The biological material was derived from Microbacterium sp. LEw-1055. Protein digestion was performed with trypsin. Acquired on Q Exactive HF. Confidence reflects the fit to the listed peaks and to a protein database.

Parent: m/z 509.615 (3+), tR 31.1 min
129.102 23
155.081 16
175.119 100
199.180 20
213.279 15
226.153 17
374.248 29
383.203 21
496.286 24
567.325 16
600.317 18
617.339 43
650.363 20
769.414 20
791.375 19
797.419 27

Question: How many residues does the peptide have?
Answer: Peptide length = 13 residues.

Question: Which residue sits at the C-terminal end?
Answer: R, that is, arginine.

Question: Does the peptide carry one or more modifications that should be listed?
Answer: No, there is none to report.

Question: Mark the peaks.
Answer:
175.119  y1
374.248  y3
617.339  y5
383.203  b3
496.286  b4
567.325  b5
797.419  b7
600.317  y5-NH3
650.363  b6-H2O

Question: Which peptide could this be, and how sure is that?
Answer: RPELATEINEAKR
Confidence in the match: 99%

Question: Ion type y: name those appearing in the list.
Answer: y1, y3 and y5.